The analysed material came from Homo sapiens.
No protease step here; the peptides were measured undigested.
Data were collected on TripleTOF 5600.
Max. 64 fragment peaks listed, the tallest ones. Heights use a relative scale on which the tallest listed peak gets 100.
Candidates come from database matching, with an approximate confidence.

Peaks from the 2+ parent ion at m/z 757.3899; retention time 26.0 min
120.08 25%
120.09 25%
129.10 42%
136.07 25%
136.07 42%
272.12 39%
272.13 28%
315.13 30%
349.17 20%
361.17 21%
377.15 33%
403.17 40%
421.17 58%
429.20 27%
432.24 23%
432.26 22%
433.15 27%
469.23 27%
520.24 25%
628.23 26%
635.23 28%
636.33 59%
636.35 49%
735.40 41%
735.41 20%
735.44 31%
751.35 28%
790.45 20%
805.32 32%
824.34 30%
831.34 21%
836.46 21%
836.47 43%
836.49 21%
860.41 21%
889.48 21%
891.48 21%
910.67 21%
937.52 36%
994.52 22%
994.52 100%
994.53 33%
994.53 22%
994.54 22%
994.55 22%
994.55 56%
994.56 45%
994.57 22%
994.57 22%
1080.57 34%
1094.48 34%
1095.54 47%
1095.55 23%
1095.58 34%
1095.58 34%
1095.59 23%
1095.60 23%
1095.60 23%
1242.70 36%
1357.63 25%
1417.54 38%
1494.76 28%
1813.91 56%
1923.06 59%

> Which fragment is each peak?
120.08 → Imm-F
129.10 → a2
272.12 → b3
432.26 → y4
520.24 → b5
636.35 → y6
735.41 → y7
836.46 → y8
860.41 → b9-18
937.52 → y9
994.53 → y10
1095.58 → y11

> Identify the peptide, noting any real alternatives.
GVDFTGTTVGFARVS, probability 0.99

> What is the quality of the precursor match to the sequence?
That is an error of +5.3 ppm, since the calculated m/z is 757.3859.

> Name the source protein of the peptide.
Disintegrin and metalloproteinase domain-containing protein 8 (ADAM8, P78325), residues 293 to 307.

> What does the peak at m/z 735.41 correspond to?
Identity of m/z 735.41: y7 - the last 7 residues (VGFARVS), charge 1+.

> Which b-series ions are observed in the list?
b3 and b5.